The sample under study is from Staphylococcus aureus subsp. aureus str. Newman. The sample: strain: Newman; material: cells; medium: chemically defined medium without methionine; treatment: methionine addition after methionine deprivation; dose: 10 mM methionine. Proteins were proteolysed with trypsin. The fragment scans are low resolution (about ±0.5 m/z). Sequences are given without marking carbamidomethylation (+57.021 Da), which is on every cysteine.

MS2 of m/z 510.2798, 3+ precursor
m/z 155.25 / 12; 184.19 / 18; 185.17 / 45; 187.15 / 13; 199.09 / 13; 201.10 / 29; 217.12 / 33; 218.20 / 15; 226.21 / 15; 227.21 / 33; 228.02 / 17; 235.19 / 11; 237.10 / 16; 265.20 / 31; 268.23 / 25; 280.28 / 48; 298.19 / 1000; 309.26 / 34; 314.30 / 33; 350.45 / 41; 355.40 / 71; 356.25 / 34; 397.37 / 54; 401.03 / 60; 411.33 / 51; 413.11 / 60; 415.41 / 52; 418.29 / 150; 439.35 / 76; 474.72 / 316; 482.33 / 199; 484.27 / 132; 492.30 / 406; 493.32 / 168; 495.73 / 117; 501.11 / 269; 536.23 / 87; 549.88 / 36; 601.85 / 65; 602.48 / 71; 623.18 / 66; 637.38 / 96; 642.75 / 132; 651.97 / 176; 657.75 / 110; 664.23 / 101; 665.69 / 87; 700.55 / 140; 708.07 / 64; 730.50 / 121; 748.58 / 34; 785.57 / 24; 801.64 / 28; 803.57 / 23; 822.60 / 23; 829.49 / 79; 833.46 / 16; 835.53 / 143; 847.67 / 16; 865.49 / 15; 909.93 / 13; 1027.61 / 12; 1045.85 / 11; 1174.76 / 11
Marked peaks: 185.17 y1, 355.40 y3, 484.27 y4, 700.55 y6, 651.97 y12++, 227.21 b2, 602.48 b5, 730.50 b7, 829.49 b8, 415.41 b8++, 1174.76 b11, 637.38 b12++, 664.23 b13-H2O++
Proposed peptide: ILFEVAGVSEEVAR[+10.0083] 0.99
Modifications: a heavy SILAC label on R14
Molecular formula: C62[13C]6H111N13[15N]4O22
Theoretical neutral mass: 1527.8172 Da
Backbone bonds with an ion: 8 of 13
Protein match: Large ribosomal subunit protein uL16 (rplP, A6QJ85)
Location: 102-115
Organism: Staphylococcus aureus
Precursor neutral mass: 1527.818 Da
Order taken from the database: F3-V5, A6-G7, S9-E10